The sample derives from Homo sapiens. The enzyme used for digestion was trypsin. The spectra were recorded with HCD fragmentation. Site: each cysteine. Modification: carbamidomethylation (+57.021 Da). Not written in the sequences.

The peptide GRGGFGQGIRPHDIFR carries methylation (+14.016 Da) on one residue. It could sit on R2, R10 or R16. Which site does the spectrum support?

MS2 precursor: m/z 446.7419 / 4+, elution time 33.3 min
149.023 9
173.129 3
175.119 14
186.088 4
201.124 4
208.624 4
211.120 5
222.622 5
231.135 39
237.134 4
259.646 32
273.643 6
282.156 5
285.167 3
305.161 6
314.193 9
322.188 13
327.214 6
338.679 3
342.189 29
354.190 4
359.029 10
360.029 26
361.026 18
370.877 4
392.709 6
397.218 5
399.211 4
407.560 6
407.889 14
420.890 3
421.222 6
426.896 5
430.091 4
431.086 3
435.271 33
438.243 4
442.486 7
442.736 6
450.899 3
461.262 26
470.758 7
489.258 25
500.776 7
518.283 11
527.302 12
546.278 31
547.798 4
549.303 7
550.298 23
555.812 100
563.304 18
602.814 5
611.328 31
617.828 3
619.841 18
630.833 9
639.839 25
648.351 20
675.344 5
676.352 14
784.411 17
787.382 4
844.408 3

The modification resides on R2; written in full, GR(+14.02)GGFGQGIRPHDIFR. Looking at b4 at 342.189, b6 at 546.278 and y9²⁺ at 555.812, the match is with R2, not with R10. The modification must be on R2, not on R16, to fit y3 at 435.271, b6 at 546.278 and y9²⁺ at 555.812.

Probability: 99%
Interpreted peaks: 175.119 (y1), 186.088 (GQ internal), 211.120 (b2-NH3), 273.643 (b6²⁺), 285.167 (b3), 305.161 (y2-NH3), 314.193 (a4), 322.188 (y2), 327.214 (GIR internal), 342.189 (b4), 370.877 (y9³⁺), 392.709 (y6²⁺), 435.271 (y3), 442.486 (p-NH3⁴⁺), 442.736 (p-NH3⁴⁺ iso1), 461.262 (a5), 470.758 (y7²⁺), 489.258 (b5), 500.776 (b10²⁺), 518.283 (a6), 527.302 (y8²⁺), 546.278 (b6), 549.303 (b11²⁺), 550.298 (y4), 555.812 (y9²⁺), 611.328 (y10-NH3²⁺), 617.828 (b12²⁺), 619.841 (y10²⁺), 639.839 (y11-NH3²⁺), 648.351 (y11²⁺), 675.344 (b13²⁺), 784.411 (y6)